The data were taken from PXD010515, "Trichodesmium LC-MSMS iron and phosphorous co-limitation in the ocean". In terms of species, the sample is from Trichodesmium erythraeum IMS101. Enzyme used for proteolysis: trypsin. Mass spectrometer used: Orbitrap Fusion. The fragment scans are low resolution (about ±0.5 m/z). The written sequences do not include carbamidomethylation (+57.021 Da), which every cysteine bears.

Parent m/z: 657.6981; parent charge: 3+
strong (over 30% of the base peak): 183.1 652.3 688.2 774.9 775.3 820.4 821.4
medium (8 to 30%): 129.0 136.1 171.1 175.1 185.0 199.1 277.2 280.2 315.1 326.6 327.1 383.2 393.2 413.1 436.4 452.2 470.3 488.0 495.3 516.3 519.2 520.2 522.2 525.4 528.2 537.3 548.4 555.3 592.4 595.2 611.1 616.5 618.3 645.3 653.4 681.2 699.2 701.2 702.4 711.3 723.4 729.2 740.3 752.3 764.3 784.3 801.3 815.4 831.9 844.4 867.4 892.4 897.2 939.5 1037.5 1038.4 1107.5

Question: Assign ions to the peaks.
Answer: y1 +R (175.1) | y4 +PPW (555.3) | y5 +P (652.3) | y6 +A (723.4) | y7 +P (820.4) | y10++ +YDH (618.3) | y13++ +SIL (774.9) | y14++ +I (831.9) | a2 (185.0) | y4-H2O or y9++ (537.3) | Y immonium (136.1) | y5 isotope (653.4) | y7 isotope (821.4)

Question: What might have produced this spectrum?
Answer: IVPISILYDHPAPPPWR
How sure: 99%
Could also be: n/a